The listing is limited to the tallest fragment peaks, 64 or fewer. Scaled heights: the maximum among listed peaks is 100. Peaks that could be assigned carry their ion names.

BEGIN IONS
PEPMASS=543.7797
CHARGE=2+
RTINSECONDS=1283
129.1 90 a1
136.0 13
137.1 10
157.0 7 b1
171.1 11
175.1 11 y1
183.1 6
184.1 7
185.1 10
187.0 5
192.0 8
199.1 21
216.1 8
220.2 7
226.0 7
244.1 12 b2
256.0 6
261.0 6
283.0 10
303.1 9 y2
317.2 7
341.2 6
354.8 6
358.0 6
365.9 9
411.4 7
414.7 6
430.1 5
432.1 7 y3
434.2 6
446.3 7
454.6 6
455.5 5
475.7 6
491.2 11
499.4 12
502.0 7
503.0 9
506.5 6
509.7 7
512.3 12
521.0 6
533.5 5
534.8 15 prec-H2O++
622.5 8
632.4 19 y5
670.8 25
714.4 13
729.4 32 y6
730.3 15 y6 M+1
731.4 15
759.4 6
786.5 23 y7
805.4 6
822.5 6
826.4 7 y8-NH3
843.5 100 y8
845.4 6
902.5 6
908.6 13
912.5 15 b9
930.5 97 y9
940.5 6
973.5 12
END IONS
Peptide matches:
#1 (+57.02)-VSGGPSLEQR | strong, 85%
Modified residues: carbamidomethylation on the N-terminus; Calculated mass: 1085.5465 Da; Matched intensity: 53%; Bonds covered: 8 of 9; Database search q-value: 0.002; Protein: Eukaryotic translation initiation factor 3 subunit L (EIF3L, Q9Y262); Position in protein: 144-153; Neutral mass: 1085.545 Da; Residues the ladder does not order: S6-L7

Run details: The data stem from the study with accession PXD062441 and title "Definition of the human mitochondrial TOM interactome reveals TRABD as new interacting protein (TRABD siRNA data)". Source organism: Homo sapiens. Conditions of this sample: strain: HEK293 Flp-In T-REx; material: whole cell lysate; medium: SILAC DMEM high glucose with 10% dialyzed FBS; time: 72 h after siRNA transfection; silac mix: TRABD siRNA versus non-targeting siRNA. Digestion was done with trypsin. These are HCD spectra acquired on Orbitrap Ascend. MS2 resolution: low (0.5 m/z tolerance).